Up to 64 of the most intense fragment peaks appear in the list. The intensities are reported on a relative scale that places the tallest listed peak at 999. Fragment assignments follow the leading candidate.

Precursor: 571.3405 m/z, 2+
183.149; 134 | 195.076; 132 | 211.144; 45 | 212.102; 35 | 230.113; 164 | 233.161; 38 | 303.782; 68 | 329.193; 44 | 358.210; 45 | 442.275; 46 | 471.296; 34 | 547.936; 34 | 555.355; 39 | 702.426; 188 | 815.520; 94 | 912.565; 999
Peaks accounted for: y3 (329.193), y4 (442.275), y5 (555.355), y6 (702.426), y7 (815.520), y8 (912.565), b2 (230.113), b2-H2O (212.102), internal PL-CO (183.149), internal PL (211.144), internal PLF (358.210), internal PLFL (471.296)
Matches:
1) TQPLFLIGPR 0.99
Modifications: none
Calculated monoisotopic mass: 1140.6655 Da
Precursor mass error: +0.8 ppm
Bonds covered: 6 of 9
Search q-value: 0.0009
Source protein: Shikimate kinase 2 (aroL, P0A6E3)
Taxon: Escherichia coli
Observed mass: 1140.666 Da
Residues the ladder does not order: T1-Q2, G8-R10

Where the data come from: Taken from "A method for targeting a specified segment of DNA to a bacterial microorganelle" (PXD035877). Organism of origin: Escherichia coli. Experimental condition: strain: JW0336 (Keio collection, lacI deletion); material: affinity-purified Pdu microcompartments; treatment: L-arabinose induction; dose: 0.4% L-arabinose; time: 1 h induction; medium: M9 minimal medium with 0.2% glucose; extract: SDS-PAGE gel band tryptic digest; method: nanoLC C18, solariX XR FT-ICR, HCD MS/MS. Proteolysis was carried out with trypsin. The data were collected using HCD fragmentation.